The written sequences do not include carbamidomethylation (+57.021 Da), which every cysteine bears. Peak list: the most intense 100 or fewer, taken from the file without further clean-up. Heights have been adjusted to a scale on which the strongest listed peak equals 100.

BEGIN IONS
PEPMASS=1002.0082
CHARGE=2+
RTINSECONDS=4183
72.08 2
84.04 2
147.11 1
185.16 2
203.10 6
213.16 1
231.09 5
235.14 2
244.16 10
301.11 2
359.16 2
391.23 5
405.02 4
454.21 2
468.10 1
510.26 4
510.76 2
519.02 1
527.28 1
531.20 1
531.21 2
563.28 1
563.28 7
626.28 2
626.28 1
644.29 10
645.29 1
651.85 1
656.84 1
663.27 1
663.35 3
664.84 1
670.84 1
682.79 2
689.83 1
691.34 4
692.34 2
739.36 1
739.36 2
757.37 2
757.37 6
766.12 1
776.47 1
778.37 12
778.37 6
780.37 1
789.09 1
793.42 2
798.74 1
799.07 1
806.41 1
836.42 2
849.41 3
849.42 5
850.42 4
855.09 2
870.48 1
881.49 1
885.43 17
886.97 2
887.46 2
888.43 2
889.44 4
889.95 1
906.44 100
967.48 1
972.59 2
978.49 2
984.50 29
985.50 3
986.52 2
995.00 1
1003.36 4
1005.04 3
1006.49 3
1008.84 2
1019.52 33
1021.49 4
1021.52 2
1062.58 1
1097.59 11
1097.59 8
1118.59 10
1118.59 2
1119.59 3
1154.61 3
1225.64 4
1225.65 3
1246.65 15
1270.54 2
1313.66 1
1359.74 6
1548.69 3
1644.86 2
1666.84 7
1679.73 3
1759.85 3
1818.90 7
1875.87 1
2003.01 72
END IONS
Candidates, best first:
- TEQGDLLQVLGASQGDFPK (99%)
Molecular formula: C87H139N23O31
Explained intensity: 72%
Cleavages seen: 14 of 18
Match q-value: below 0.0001
Residues whose order the peaks leave open: T1-E2, G4-D5, G15-D16, P18-K19
Matched peaks:
| m/z | ion |
|---|---|
| 906.44 | y9 |
| 2003.01 | parent |
| 1019.52 | y10 |
| 984.50 | b9 |
| 885.43 | b8 |
| 1246.65 | y12 |
| 1097.59 | b10 |
| 1118.59 | y11 |
| 244.16 | y2 |
| 644.29 | b6 |
| 563.28 | y5 |
| 1359.74 | y13 |
| 778.37 | y7 |
| 203.10 | a2 |
| 757.37 | b7 |
| 391.23 | y3 |
| 231.09 | b2 |
| 691.34 | y6 |
| 510.26 | y10^2 |
| 1225.64 | b12 |
| 849.41 | y8 |
| 1154.61 | b11 |
| 1759.85 | b17 |
| 1119.59 | y11+i |
| 531.21 | b5 |
| 739.36 | b7-H2O |
| 692.34 | y6+i |
| 1644.86 | y16 |
| 359.16 | b3 |
| 626.28 | b6-H2O |
| 510.76 | y10^2+i |
| 888.43 | y9-H2O |
| 887.46 | y17^2+i |
| 886.97 | y17^2 |
| 967.48 | b9-NH3 |

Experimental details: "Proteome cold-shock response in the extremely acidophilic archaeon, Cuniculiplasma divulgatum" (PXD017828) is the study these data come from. Organism: Cuniculiplasma divulgatum. The sample: strain: S5 (JCM 30642T); material: cells; medium: modified DSMZ medium 88. enzyme=trypsin.